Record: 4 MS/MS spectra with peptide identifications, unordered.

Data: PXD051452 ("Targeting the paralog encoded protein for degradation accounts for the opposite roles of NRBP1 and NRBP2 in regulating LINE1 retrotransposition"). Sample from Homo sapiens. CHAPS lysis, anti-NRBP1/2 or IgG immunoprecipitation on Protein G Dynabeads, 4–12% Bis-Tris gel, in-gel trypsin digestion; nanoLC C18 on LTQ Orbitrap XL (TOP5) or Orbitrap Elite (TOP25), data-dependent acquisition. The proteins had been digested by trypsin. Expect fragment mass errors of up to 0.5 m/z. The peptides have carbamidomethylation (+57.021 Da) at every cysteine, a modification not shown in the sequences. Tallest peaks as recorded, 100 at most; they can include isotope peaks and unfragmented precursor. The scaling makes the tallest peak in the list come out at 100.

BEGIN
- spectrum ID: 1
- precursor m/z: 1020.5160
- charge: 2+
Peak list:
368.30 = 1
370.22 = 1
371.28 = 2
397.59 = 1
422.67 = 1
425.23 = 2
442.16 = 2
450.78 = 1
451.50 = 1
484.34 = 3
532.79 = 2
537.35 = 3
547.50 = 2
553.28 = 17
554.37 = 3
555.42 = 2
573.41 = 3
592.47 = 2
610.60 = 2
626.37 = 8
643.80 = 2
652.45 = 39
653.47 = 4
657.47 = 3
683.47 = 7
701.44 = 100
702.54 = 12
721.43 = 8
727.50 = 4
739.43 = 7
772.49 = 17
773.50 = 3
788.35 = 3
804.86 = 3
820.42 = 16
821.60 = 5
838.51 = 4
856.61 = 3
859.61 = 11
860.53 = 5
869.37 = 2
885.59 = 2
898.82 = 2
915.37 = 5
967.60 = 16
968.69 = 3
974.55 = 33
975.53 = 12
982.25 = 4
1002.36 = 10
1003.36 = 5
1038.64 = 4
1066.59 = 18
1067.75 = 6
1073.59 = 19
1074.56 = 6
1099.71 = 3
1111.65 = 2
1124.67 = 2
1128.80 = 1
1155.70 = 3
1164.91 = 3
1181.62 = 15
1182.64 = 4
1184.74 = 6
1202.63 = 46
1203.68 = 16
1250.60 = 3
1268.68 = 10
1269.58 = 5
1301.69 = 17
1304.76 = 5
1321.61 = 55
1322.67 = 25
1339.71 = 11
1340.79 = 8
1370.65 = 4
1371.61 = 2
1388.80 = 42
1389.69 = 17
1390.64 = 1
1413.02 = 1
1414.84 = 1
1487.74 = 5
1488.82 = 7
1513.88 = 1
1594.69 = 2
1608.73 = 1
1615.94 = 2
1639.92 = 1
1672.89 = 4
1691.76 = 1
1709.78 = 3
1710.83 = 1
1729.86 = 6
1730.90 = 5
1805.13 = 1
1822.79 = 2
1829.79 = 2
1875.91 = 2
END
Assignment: (+26.02)-GQVGGQVSVEVDSAPGTDLAK
Assignment confidence: 0.90
Bond coverage: 15 of 20
Source protein: Keratin, type I cytoskeletal 19 (KRT19, P08727)
Precursor neutral mass: 2039.017 Da
Fragment annotation:
mz,ion
368.30,b4
425.23,b5
537.35,y11^2+
553.28,b6
554.37,b6 isotope
652.45,b7
653.47,b7 isotope
683.47,y7-18
701.44,y7
702.54,y7 isotope
721.43,b8-18
739.43,b8
772.49,y8
773.50,y8 isotope
820.42,b9-18
838.51,b9
859.61,y9
860.53,y9 isotope
967.60,b10
968.69,b10 isotope
974.55,y10
975.53,y10 isotope
1038.64,a11
1066.59,b11
1067.75,b11 isotope
1073.59,y11
1074.56,y11 isotope
1181.62,b12
1182.64,b12 isotope
1184.74,y12-18
1202.63,y12
1203.68,y12 isotope
1250.60,b13-18
1268.68,b13
1269.58,b13 isotope
1301.69,y13
1321.61,b14-18
1339.71,b14
1340.79,b14 isotope
1370.65,y14-18
1371.61,y14-18 isotope
1388.80,y14
1389.69,y14 isotope
1487.74,y15
1594.69,b17
1615.94,y16
1672.89,y17
1709.78,b18
1710.83,b18 isotope
1729.86,y18
1730.90,y18 isotope
1822.79,b19

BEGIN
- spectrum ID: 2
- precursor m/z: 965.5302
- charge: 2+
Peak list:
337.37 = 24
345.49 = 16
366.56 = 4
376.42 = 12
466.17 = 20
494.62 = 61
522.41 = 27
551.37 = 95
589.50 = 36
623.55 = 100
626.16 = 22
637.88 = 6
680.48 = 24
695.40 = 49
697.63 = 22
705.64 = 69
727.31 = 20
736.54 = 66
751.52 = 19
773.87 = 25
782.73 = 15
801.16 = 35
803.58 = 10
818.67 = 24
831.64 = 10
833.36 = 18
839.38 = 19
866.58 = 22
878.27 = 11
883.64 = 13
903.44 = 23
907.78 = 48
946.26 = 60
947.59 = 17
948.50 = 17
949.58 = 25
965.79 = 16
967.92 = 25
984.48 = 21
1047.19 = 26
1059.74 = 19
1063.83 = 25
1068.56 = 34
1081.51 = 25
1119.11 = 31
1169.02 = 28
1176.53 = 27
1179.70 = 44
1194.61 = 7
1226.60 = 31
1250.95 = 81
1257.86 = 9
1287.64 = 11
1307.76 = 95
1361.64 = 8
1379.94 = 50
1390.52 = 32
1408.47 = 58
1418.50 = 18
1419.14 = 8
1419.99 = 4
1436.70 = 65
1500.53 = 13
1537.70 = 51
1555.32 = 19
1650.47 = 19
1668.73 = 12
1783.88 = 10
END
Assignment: (+26.02)-LLLQGEADQSLLTFIDK
Assignment confidence: 0.90
Bond coverage: 11 of 16
Source protein: DNA-dependent protein kinase catalytic subunit (PRKDC, P78527)
Precursor neutral mass: 1929.046 Da
Fragment annotation:
mz,ion
366.56,b3
494.62,b4
522.41,y4
551.37,b5
623.55,y5
626.16,y11^2+
680.48,b6
736.54,y6
751.52,b7
831.64,y7-18
866.58,b8
1081.51,b10
1179.70,y10
1194.61,b11
1250.95,y11
1307.76,b12
1361.64,y12-18
1379.94,y12
1436.70,y13
1783.88,b16

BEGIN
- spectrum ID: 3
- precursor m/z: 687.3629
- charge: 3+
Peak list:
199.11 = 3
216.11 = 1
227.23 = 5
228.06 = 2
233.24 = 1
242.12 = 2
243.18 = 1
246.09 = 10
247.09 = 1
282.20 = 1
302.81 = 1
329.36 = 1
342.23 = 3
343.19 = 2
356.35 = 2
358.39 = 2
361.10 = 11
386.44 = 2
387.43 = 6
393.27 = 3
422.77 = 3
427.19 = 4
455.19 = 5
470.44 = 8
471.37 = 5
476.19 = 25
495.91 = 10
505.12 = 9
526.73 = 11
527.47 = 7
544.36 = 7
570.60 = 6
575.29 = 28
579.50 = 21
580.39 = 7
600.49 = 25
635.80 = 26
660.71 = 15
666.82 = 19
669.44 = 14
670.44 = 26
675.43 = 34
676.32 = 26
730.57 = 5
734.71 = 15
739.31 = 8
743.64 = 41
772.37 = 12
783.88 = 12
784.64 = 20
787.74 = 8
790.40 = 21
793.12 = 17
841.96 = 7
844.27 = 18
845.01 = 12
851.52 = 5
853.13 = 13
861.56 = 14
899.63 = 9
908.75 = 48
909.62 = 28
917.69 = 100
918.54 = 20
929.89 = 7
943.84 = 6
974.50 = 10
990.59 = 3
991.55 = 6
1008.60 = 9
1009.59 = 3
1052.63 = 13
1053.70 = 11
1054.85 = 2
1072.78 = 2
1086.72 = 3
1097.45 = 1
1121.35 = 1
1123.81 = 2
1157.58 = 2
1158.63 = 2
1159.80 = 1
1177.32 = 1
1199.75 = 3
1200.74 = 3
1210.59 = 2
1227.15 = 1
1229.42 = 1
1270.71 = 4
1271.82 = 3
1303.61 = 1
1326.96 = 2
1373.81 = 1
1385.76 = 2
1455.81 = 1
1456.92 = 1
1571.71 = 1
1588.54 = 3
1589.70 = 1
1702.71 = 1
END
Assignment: IIEDLRAQIFANTVDN(+0.98)AR
Assignment confidence: 0.98
Bond coverage: 13 of 17
Source protein: Keratin, type I cytoskeletal 18 (KRT18, P05783)
Precursor neutral mass: 2059.067 Da
Fragment annotation:
mz,ion
199.11,a2
227.23,b2
246.09,y2
361.10,y3
470.44,b8^2+
476.19,y4
495.91,y9-18^2+
505.12,y9^2+
526.73,b9^2+
575.29,y5
600.49,b10^2+
635.80,b11^2+
660.71,y12^2+
676.32,y6
743.64,b13^2+
772.37,y7-18
783.88,b14-18^2+
790.40,y7
793.12,b14^2+
853.13,y15^2+
861.56,y8
917.69,y16^2+
974.50,y17^2+
991.55,y9-17
1008.60,y9
1009.59,y9 isotope
1052.63,b9
1053.70,b9 isotope
1199.75,b10
1200.74,b10 isotope
1270.71,b11
1271.82,b11 isotope

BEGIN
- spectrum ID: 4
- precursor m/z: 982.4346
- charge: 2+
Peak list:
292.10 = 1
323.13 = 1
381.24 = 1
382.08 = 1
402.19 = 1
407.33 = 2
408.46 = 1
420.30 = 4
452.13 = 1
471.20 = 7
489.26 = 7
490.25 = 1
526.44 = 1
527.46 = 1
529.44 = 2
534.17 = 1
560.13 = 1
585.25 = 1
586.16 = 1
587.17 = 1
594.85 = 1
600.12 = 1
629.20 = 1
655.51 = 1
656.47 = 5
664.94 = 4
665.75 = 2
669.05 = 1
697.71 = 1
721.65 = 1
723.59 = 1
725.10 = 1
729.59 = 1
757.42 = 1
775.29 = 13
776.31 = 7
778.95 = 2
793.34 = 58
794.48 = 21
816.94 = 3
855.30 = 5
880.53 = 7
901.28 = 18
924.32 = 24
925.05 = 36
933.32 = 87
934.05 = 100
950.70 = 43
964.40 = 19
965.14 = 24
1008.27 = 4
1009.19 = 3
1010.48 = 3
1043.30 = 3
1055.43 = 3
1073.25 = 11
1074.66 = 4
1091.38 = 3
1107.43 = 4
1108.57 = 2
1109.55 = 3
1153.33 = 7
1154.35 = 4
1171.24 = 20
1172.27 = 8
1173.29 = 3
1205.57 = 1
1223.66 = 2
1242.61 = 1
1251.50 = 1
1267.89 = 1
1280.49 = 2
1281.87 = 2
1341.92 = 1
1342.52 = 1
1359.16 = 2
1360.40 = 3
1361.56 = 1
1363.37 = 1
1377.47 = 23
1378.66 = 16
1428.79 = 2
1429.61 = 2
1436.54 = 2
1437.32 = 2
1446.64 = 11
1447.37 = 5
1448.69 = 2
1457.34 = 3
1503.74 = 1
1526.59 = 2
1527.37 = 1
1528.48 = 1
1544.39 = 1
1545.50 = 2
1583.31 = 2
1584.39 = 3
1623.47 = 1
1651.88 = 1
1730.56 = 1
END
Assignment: M(+15.99)GSKS(+79.97)PGNTSQPPAFFSK
Assignment confidence: 0.95
Bond coverage: 8 of 17
Source protein: Nuclear receptor corepressor 2 (NCOR2, Q9Y618)
Precursor neutral mass: 1962.855 Da
Fragment annotation:
mz,ion
420.30,b4
489.26,b5-98
490.25,b5-98 isotope
586.16,b6-98
775.29,y7-18
793.34,y7
794.48,y7 isotope
816.94,b16-98^2+
855.30,b8
880.53,y16^2+
933.32,prec-98^2+
1008.27,y9
1043.30,b10
1073.25,b11-98
1091.38,y10-18
1109.55,y10
1153.33,b11-18
1171.24,b11
1172.27,b11 isotope
1360.40,y13-17
1361.56,y13-17 isotope
1377.47,y13
1378.66,y13 isotope
1436.54,b14
1446.64,y14-98